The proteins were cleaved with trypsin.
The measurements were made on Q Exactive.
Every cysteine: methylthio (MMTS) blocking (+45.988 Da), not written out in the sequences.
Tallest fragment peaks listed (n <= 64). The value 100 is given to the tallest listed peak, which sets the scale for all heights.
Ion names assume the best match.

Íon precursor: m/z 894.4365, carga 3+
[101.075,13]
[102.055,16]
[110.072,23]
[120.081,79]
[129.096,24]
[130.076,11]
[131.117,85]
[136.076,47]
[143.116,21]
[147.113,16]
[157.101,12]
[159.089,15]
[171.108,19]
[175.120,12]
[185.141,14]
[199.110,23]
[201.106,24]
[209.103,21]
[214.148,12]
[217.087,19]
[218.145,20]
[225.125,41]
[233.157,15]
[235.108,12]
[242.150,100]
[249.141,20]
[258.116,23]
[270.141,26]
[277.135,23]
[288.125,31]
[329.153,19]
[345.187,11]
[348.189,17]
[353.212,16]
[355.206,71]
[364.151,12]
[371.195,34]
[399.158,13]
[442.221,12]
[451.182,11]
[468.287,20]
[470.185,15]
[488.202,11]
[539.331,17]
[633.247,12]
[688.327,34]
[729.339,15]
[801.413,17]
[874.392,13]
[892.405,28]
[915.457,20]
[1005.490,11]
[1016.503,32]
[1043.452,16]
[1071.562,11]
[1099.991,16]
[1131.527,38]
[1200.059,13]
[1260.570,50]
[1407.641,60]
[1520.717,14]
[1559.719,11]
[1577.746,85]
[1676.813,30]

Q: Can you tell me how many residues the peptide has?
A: 24 residues.

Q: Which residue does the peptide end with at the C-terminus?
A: K, that is, lysine.

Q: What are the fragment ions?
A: 102.055 Imm-E; 110.072 Imm-H; 120.081 Imm-F; 136.076 Imm-Y; 147.113 y1; 209.103 int. HA; 225.125 b2-17; 235.108 int. AY; 242.150 b2; 348.189 int. AYL; 355.206 y3; 364.151 int. EAY; 371.195 b3; 451.182 int. SEAY; 468.287 y4; 539.331 y5; 688.327 y6; 729.339 b7; 801.413 y7; 874.392 b8-18; 892.405 b8; 915.457 y8; 1005.490 b9; 1016.503 y9; 1131.527 y10; 1260.570 y11; 1407.641 y12; 1520.717 y13; 1559.719 y14-18; 1577.746 y14; 1676.813 y15

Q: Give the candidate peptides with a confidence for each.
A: LQEASEAYLVGLFEDTNLCAIHAK, 99%